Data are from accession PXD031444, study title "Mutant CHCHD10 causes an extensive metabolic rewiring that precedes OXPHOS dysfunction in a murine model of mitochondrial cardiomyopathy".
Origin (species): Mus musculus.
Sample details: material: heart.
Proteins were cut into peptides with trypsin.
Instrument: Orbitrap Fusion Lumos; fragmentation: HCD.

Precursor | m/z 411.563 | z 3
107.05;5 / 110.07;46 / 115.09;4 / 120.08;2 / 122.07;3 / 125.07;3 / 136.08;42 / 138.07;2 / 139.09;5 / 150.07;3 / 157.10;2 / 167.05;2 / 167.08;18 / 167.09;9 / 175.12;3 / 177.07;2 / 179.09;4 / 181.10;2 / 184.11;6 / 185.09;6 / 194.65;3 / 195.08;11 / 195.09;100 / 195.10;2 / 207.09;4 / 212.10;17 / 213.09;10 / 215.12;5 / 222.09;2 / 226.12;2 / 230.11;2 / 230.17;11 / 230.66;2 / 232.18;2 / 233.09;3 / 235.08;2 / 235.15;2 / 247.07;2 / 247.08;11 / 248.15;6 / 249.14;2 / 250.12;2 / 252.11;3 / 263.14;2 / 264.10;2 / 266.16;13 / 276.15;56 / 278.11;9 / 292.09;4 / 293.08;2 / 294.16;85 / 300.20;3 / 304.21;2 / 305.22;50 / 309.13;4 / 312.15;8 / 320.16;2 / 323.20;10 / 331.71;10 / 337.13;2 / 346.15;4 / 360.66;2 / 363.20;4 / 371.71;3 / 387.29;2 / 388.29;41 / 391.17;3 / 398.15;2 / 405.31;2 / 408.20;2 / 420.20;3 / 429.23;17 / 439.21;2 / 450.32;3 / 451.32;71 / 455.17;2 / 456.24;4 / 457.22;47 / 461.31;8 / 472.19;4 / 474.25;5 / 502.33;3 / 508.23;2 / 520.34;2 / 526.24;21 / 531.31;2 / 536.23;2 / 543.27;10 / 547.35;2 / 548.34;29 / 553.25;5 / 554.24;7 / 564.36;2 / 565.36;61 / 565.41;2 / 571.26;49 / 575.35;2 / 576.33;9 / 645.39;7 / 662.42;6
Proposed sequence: HGVYNPNK[+304.2071] (confidence 99%)
Mods: a TMTpro tag on K8; Monoisotopic mass: 1231.6634 Da; Bond coverage: 6 of 7; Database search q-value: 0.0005; Protein's organism: Mus musculus; Precursor neutral mass: 1231.667 Da
Peaks accounted for:
| m/z | ion |
|---|---|
| 110.07 | H immonium |
| 136.08 | Y immonium |
| 157.10 | int(GV) |
| 167.09 | a_2 |
| 184.11 | int(NP-CO) |
| 195.09 | b_2 |
| 212.10 | int(NP) |
| 235.15 | int(VY-CO) |
| 250.12 | int(YN-CO) |
| 263.14 | int(VY) |
| 266.16 | a_3 |
| 276.15 | b_3-H2O |
| 278.11 | int(YN) |
| 294.16 | b_3 |
| 305.22 | whole tag |
| 320.16 | int(GVY) |
| 323.20 | y_3-NH3++ |
| 331.71 | y_3++ |
| 429.23 | a_4 |
| 439.21 | b_4-H2O |
| 451.32 | y_1 |
| 457.22 | b_4 |
| 543.27 | a_5 |
| 547.35 | y_2-H2O |
| 548.34 | y_2-NH3 |
| 553.25 | b_5-H2O |
| 554.24 | b_5-NH3 |
| 565.36 | y_2 |
| 571.26 | b_5 |
| 645.39 | y_3-NH3 |
| 662.42 | y_3 |